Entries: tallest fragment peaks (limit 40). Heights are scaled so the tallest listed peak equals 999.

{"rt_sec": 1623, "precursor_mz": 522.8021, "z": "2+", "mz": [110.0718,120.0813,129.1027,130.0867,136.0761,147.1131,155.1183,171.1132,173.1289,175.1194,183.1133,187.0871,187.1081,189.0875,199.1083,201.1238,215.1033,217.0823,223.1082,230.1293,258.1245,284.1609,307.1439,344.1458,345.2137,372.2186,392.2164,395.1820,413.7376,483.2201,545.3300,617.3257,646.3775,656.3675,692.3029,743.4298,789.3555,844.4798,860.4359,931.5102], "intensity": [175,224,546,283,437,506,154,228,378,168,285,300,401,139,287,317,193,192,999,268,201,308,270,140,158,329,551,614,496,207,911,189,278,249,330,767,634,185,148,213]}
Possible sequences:
- LSTPTPSTLK	99%
Molecular formula: C46H81N11O16
Mass error: +3.2 ppm
Share of listed intensity explained: 42%
Bonds covered: 6 of 9
Measured neutral mass: 1043.590 Da
Stretches of unproven order: P6-L9
Peak labels: y1 at 147.1131; y5 at 545.3300; y6 at 646.3775; y7 at 743.4298; y7++ at 372.2186; y8 at 844.4798; y9 at 931.5102; b2 at 201.1238; y1-H2O at 129.1027; y1-NH3 at 130.0867; y8-H2O++ at 413.7376; b2-H2O at 183.1133; b3-H2O at 284.1609; a2 at 173.1289

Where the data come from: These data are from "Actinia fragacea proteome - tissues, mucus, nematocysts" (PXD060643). This one is from Actinia fragacea. Peptides were generated by digestion with trypsin. The mass spectrometer used was Q Exactive HF, with HCD as the fragmentation method.